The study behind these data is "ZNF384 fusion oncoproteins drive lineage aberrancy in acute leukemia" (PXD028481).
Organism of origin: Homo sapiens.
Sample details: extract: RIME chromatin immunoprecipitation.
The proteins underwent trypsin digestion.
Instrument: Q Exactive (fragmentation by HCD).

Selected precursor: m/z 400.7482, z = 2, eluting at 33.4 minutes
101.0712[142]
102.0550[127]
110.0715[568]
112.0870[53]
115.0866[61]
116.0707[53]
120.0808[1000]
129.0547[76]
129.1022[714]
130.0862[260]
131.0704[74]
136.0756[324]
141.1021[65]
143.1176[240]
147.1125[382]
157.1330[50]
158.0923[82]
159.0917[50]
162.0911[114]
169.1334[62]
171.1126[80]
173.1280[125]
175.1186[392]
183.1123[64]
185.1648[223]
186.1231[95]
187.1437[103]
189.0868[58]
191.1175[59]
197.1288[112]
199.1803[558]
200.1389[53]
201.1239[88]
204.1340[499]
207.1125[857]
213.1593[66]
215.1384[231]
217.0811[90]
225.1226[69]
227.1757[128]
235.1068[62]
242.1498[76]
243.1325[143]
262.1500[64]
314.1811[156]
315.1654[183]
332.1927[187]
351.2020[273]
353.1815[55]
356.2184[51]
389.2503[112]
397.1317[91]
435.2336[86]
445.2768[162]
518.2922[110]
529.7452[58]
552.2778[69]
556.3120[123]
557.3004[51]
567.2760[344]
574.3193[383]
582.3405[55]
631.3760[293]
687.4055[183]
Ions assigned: 147.1125 = y1 | 204.1340 = y2 | 332.1927 = y3 | 445.2768 = y4 | 574.3193 = y5 | 687.4055 = y6 | 227.1757 = b2 | 356.2184 = b3 | 129.1022 = y1-H2O | 130.0862 = y1-NH3 | 186.1231 = y2-H2O | 314.1811 = y3-H2O | 315.1654 = y3-NH3 | 556.3120 = y5-H2O | 199.1803 = a2 | 101.0712 = imm. Q | 102.0550 = imm. E
Best hit: LLEIQGK
Match probability: 99%
Next best: -
Modified residues: none; Molecular formula: C36H65N9O11; Calculated monoisotopic mass: 799.4804 Da; Precursor mass error: +1.9 ppm; Bonds covered: 6 of 6; From protein: General transcription factor 3C polypeptide 4 (GTF3C4, Q9UKN8); Protein positions: 669-675; Order taken from the database: none